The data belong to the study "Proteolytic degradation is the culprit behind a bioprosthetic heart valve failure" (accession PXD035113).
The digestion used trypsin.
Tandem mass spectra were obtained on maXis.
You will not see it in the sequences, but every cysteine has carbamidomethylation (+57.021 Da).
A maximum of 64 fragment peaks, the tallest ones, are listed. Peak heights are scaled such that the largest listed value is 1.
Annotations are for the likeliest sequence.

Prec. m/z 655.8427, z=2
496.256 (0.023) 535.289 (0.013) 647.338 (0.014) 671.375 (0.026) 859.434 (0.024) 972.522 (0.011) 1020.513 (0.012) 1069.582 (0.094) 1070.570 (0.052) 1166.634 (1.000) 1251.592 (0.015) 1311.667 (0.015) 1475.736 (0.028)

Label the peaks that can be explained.
m/z 496.256: y_3
m/z 859.434: y_6
m/z 972.522: y_7
m/z 1069.582: y_8
m/z 535.289: y_8 2+
m/z 1166.634: y_9
m/z 647.338: p-NH3 2+
m/z 671.375: int. PPISYI

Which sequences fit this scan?
GSPPISYIWYK, 0.99

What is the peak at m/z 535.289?
What appears at m/z 535.289 is y_8 2+, namely the last 8 residues (PISYIWYK), charge 2+.

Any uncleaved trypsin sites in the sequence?
None.

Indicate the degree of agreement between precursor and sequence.
Theoretical m/z 655.8426; mass error +0.1 ppm.